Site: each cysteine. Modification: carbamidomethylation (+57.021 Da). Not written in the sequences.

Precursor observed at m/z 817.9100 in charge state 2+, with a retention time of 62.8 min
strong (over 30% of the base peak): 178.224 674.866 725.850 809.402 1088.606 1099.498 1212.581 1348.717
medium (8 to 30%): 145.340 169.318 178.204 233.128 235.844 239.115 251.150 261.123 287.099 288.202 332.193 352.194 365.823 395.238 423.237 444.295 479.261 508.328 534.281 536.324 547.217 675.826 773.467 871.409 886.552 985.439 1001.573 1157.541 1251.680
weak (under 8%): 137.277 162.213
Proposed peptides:
1. GGGDPYSDLSK(gg)GVLR	0.99
Modified residues: a diglycine remnant of ubiquitin on K11; Precursor error: -0.3 ppm; Bonds covered: 8 of 14; Source protein: Metal transporter CNNM3 (CNNM3, Q8NE01); Location: 296-310; Protein's organism: Homo sapiens; Observed mass: 1633.805 Da
Annotation: 233.128 (internal-PY-CO) | 261.123 (internal-PY) | 287.099 (b(4)) | 288.202 (y(2)) | 444.295 (y(4)) | 547.217 (b(6)) | 674.866 (y(11)++) | 773.467 (y(6)) | 809.402 (p-NH3++) | 886.552 (y(7)) | 1001.573 (y(8)) | 1088.606 (y(9)) | 1251.680 (y(10)) | 1348.717 (y(11))

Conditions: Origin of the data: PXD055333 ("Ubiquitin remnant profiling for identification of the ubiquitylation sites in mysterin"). Taxonomy: Homo sapiens. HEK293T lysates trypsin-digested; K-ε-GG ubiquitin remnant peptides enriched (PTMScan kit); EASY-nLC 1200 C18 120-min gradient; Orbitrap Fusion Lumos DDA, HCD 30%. Experimental condition: strain: HEK293T; material: cells; genotype: mysterin wild type overexpression; extract: K-ε-GG ubiquitin remnant peptide enrichment. Proteolysis: trypsin. Setup: Orbitrap Fusion Lumos, HCD.